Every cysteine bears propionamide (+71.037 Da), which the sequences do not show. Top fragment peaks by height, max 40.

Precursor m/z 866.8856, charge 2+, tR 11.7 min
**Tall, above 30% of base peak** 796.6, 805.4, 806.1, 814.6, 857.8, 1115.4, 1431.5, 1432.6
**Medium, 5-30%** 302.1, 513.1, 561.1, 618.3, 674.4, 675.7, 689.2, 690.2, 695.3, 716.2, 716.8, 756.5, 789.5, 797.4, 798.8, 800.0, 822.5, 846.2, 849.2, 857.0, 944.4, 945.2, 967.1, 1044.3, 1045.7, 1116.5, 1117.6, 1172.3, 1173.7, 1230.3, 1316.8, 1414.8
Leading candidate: KNSGGTEDSPAAGGSDPVS, 99%
Molecular formula: C68H109N21O32
Calculated monoisotopic mass: 1731.7548 Da
Precursor mass error: +1.1 ppm
Cleavages seen: 7 of 18
Order not fixed by the main ion series: K1-E7, S9-A11, G14-D16, P17-V18
Peaks accounted for: 302.1 y(3) or a(3), 561.1 y(6), 618.3 y(7), 674.4 b(7), 689.2 y(8), 716.2 b(16)++, 789.5 b(8), 814.6 b(18)++, 857.8 p-H2O++, 944.4 y(11), 1044.3 b(11), 1115.4 b(12), 1116.5 b(12) iso1, 1172.3 b(13), 1431.5 b(16), 1432.6 b(16) iso1

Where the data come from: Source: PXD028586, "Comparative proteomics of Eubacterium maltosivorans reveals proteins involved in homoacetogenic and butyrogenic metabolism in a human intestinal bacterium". This sample is of Eubacterium maltosivorans origin. Digestion of the proteins employed trypsin. Run on LTQ Orbitrap, fragmented with CID. The fragment scans are low resolution (about ±0.5 m/z).